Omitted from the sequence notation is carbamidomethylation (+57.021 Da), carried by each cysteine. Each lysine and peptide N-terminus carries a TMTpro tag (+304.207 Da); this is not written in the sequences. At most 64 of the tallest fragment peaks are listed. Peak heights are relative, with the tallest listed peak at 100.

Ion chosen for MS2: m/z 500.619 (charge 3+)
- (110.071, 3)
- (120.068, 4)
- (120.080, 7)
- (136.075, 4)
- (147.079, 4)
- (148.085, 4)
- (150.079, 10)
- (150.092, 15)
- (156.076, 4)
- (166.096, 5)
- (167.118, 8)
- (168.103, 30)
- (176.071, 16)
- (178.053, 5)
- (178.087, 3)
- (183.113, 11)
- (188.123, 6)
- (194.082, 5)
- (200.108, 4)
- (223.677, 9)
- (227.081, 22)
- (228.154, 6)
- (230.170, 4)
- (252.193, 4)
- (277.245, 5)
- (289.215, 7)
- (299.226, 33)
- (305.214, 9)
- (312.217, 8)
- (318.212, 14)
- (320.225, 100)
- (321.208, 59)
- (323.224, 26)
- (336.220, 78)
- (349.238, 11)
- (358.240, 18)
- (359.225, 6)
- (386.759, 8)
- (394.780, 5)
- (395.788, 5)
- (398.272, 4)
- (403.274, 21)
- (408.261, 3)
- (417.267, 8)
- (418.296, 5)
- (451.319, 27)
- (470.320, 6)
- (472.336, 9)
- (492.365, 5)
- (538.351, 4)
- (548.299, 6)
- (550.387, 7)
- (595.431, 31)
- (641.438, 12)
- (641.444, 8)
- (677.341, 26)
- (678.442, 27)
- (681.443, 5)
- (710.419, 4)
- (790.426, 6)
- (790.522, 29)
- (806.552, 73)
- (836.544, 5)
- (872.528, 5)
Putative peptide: GEGEICVK
Certainty: 90%
Runners-up: -
Modifications: only the fixed ones; Formula: C52[13C]14H112N12[15N]4O20S; Monoisotopic mass: 1498.8311 Da; Explained intensity: 9%; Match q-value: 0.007; Protein match: Long-chain-fatty-acid--CoA ligase 6 (Acsl6, P33124); Residues: 504-511; Neutral mass: 1498.835 Da; Order not shown by the fragments: G1-G3
Fragment matches:
ion	m/z
y(1)	451.319
y(2)	550.387
y(3)	710.419
b(3)	548.299
b(4)	677.341
b(5)	790.426
whole tag	305.214

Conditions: The sample was prepared from Rattus norvegicus. Conditions of this sample: material: primary neurons. The sample was digested using trypsin. Acquired on Orbitrap Exploris 480. Processing: isotope clusters collapsed and converted to charge 1; other peaks left as measured.